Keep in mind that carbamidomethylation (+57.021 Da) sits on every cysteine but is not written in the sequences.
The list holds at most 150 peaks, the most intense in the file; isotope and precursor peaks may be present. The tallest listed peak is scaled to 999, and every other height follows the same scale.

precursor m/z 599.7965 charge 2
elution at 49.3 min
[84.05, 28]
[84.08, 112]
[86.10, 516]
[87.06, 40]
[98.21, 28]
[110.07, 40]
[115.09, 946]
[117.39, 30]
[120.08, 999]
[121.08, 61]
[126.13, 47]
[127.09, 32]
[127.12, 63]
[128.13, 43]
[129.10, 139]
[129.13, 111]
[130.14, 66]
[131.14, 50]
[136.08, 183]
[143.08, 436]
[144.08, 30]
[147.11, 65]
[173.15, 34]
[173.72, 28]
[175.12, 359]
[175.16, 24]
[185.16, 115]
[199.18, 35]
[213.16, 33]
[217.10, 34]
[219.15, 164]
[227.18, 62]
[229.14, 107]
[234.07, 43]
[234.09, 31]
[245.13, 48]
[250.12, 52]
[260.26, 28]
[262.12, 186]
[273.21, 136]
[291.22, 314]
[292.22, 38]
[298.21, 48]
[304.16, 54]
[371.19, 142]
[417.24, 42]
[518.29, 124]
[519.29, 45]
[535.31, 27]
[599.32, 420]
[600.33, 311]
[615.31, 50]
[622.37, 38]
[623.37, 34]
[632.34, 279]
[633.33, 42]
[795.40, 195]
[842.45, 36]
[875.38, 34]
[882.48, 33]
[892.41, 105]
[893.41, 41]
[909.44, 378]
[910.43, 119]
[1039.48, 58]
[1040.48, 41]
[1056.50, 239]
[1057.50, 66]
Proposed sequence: (carb)-VFNYNTLER
Estimated confidence: almost certain, 99%
Modifications: carbamylation on the N-terminus; Share of listed intensity explained: 61%; Protein's organism: Homo sapiens; Order taken from the database: none
Assignments:
- 84.05: immonium E-H2O
- 86.10: immonium L/I
- 87.06: immonium N
- 115.09: a1
- 120.08: immonium F
- 121.08: immonium F isotope
- 136.08: immonium Y
- 143.08: b1
- 144.08: b1 isotope
- 175.12: y1
- 262.12: int. FN
- 304.16: y2
- 417.24: y3
- 518.29: y4
- 519.29: y4 isotope
- 615.31: y5-NH3
- 632.34: y5
- 795.40: y6
- 892.41: y7-NH3
- 893.41: y7-NH3 isotope
- 909.44: y7
- 1039.48: y8-NH3
- 1040.48: y8-NH3 isotope
- 1056.50: y8

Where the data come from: The sample was prepared from Homo sapiens. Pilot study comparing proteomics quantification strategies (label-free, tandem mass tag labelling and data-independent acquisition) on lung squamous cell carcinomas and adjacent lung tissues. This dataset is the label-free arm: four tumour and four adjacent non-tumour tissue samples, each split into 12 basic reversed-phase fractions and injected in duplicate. Sample details: material: lung tissue; clinical group: lung squamous cell carcinoma tumor; method: label-free LC-MS/MS, Q Exactive, basic reversed-phase fractionation; fraction: bRPLC fraction 04. For digestion, trypsin was used. The method of fragmentation was HCD.